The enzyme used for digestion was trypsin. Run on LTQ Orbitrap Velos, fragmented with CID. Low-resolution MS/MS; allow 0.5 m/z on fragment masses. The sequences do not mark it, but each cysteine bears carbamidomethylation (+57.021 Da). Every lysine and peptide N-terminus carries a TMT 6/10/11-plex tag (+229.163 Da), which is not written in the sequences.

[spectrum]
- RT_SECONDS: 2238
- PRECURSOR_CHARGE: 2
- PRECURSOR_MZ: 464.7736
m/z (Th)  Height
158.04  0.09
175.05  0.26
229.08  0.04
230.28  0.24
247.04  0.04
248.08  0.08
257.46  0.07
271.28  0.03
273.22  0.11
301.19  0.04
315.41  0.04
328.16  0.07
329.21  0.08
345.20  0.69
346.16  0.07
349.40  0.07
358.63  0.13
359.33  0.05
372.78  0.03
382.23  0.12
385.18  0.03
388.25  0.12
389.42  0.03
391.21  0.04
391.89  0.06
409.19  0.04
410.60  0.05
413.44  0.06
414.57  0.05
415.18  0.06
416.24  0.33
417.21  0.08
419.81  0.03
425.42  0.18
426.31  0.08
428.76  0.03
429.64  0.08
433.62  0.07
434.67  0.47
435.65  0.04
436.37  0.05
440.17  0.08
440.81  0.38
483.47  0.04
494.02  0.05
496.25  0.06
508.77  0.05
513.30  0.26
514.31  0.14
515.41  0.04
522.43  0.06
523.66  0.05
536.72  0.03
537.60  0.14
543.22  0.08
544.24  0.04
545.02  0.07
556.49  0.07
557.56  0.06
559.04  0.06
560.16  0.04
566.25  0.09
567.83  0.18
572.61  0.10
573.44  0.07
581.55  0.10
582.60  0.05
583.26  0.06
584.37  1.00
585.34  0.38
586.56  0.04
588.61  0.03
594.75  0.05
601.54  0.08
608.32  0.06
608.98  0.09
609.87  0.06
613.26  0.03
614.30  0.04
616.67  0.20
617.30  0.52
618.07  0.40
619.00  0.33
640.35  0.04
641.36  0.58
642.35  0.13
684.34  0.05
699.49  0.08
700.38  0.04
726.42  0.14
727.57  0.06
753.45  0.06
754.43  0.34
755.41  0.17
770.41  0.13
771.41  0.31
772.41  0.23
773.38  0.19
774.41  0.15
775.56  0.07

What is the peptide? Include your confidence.
DAPAGLR 95%

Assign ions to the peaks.
175.05 y1, 584.37 y6, 641.36 b5, 754.43 b6, 328.16 y3-NH3, 388.25 a2, 726.42 a6, 345.20 y3 or b1, 416.24 y4 or b2, 513.30 b3 or y5, 585.34 y6 13C, 642.35 b5 13C, 755.41 b6 13C

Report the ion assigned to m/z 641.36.
The peak at m/z 641.36 is the ion b5, which here means the first 5 residues (DAPAG), charge 1+.

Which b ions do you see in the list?
b5 and b6.

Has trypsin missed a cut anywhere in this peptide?
None present.